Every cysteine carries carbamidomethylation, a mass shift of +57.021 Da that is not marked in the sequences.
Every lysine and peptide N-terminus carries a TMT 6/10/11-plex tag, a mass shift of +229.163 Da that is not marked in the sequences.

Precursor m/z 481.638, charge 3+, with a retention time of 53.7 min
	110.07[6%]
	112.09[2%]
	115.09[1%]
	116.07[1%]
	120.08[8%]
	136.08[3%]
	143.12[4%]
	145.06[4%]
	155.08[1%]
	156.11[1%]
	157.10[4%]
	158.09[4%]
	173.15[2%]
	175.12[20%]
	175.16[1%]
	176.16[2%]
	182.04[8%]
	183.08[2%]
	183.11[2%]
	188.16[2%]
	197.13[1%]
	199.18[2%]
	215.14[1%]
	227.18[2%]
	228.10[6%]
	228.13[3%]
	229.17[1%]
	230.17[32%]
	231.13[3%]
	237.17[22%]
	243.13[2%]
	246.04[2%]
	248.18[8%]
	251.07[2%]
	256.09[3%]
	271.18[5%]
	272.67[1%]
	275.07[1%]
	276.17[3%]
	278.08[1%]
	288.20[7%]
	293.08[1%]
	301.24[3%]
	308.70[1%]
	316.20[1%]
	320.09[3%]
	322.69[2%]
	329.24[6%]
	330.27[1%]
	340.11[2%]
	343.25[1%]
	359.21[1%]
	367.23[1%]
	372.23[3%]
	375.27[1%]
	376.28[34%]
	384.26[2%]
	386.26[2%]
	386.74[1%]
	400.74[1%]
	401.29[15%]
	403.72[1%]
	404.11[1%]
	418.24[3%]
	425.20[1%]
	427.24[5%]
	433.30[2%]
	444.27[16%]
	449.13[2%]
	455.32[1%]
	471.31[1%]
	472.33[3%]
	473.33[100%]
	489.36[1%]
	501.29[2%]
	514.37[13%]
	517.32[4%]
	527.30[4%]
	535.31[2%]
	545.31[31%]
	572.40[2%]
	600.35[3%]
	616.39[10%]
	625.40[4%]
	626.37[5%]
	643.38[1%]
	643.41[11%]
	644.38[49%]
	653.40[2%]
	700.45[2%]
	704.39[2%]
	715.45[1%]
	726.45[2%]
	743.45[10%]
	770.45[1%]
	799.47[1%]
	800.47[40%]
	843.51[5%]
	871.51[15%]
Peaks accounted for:
  376.28 y(1)
  473.33 y(2)
  237.17 y(2)++
  572.40 y(3)
  700.45 y(5)
  372.23 y(9)+++
  329.24 b(1)
  444.27 b(2)
  545.31 b(3)
  644.38 b(4)
  743.45 b(5)
  800.47 b(6)
  871.51 b(7)
  455.32 y(2)-H2O
  527.30 b(3)-H2O
  626.37 b(4)-H2O
  301.24 a(1)
  517.32 a(3)
  616.39 a(4)
  715.45 a(5)
  843.51 a(7)
  157.10 int. VG
  197.13 int. VP
  228.13 int. VGA
  230.17 whole tag
Proposed peptide: VDTVVGAVPK
P(correct): 99%
Modified residues: only the fixed ones
Chemical formula: C60[13C]8H117N13[15N]2O18
Calculated mass: 1441.8910 Da
Source protein: Thioredoxin 1 (trxA, P12243)
Precursor neutral mass: 1441.892 Da

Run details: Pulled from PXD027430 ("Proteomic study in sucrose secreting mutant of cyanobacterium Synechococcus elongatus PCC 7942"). Species sampled: Synechococcus elongatus PCC 7942 = FACHB-805. Sample details: strain: PCC 7942. Enzymatic digestion was performed using trypsin. For these measurements the instrument was Q Exactive HF.